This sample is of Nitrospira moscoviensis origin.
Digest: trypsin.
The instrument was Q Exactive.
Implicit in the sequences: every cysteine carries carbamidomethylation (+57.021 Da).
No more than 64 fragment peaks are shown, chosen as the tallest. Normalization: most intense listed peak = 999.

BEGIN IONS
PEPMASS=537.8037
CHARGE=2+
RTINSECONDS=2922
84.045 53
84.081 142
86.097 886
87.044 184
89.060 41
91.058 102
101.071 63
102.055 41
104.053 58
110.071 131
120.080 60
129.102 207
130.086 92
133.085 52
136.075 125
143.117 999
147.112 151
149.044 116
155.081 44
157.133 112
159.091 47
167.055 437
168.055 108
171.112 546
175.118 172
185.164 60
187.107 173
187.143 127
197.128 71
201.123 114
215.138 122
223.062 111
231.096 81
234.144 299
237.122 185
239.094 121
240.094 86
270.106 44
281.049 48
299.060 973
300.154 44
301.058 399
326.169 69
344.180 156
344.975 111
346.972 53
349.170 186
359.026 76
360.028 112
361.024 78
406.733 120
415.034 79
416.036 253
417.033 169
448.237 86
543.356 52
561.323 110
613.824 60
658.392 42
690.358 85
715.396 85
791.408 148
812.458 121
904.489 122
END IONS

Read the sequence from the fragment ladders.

The 2+ precursor ion, m/z 537.8037, has neutral mass 1073.593 Da.

y ions, from the C-terminus, starting at water plus a proton (19.018):
y1 147.112: +128.094 = K
y2 234.144: +87.032 = S
y3 349.170: +115.026 = D
y4 448.237: +99.067 = V
y5 561.323: +113.086 = L/I
y6 690.358: +129.035 = E
y7 791.408: +101.050 = T
y8 904.489: +113.081 = L/I
From: last y ion; to: whole peptide (MH+); difference: 170.11 = maybe A + V, or G + L/I; order not shown

Together the steps give {170.11}LTELVDSK, with each open stretch written as its mass. Read L as L or I.

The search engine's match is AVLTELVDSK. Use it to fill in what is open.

170.11 Da is AV, whose residues add up to 170.106.
Whole peptide: calculated 1073.597 Da, measured 1073.593.

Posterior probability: 0.99
Annotated peaks: 84.045 immonium E-H2O | 84.081 immonium K-NH3 | 86.097 immonium L/I | 102.055 immonium E | 129.102 y1-H2O | 130.086 y1-NH3 | 143.117 a2 | 147.112 y1 | 171.112 b2 | 234.144 y2 | 326.169 internal LTE-H2O | 344.180 internal LTE | 349.170 y3 | 448.237 y4 | 561.323 y5 | 690.358 y6 | 791.408 y7 | 904.489 y8